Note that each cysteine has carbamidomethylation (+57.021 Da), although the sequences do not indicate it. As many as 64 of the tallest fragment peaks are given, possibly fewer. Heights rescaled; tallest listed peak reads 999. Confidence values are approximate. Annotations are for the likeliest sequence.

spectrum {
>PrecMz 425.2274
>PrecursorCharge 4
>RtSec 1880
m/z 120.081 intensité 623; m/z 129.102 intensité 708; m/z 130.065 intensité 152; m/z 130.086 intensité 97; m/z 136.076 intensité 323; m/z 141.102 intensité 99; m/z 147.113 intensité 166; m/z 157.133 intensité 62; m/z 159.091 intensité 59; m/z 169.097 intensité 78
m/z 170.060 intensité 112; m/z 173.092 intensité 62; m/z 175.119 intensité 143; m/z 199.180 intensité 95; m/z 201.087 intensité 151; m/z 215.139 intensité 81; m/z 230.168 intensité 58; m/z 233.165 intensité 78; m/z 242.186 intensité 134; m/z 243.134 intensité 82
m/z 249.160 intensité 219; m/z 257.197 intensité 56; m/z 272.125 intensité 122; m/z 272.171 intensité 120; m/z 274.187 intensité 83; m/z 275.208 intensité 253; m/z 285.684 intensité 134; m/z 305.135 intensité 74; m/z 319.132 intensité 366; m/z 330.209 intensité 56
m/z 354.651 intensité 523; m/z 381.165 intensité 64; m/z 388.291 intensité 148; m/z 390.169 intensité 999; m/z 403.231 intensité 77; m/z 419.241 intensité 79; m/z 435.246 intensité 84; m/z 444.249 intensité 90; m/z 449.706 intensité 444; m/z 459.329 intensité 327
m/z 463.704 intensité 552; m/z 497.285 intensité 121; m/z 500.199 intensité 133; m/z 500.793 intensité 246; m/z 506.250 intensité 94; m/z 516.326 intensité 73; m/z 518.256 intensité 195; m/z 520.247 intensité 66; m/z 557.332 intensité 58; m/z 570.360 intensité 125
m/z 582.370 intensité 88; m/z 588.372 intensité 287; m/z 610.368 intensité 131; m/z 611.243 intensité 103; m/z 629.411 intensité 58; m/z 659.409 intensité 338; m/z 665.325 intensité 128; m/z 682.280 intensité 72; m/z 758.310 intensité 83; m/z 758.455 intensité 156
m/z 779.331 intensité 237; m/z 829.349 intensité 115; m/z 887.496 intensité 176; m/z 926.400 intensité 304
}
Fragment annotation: 147.11 (y1), 275.21 (y2), 388.29 (y3), 459.33 (y4), 230.17 (y4(2+)), 588.37 (y5), 659.41 (y6), 330.21 (y6(2+)), 169.10 (b2), 500.20 (b5), 319.13 (b6(2+)), 354.65 (b7(2+)), 779.33 (b8), 390.17 (b8(2+)), 926.40 (b9), 463.70 (b9(2+)), 520.25 (b10(2+)), 129.10 (y1-H2O), 130.09 (y1-NH3), 257.20 (y2-H2O), 570.36 (y5-H2O), 285.68 (y5-H2O(2+)), 381.17 (b8-H2O(2+)), 141.10 (a2), 173.09 (int. AE-CO), 201.09 (int. AE), 242.19 (int. LK), 272.13 (int. AEA), 403.23 (int. AAFI), 120.08 (immonium F)
Call: PADTDHAAFIAEALKK (prob. 99%)
Calculated monoisotopic mass: 1696.8784 Da
Precursor mass error: +1.2 ppm
Explained intensity: 63%
Cleavages seen: 12 of 15
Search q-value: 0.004
Protein match: Mitochondrial fission regulator 1 (Mtfr1, Q99MB2)
Position in protein: 262-277
Observed mass: 1696.880 Da
Order taken from the database: P1-A2, D3-D5

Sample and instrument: The sample was sourced from Mus musculus. Experimental condition: strain: B16F10; material: cells; genotype: stable expression of TurboID-MFN2; extract: streptavidin pull-down of biotinylated proteins. The protein sample was treated with trypsin for digestion. Instrument: Q Exactive; fragmentation: HCD.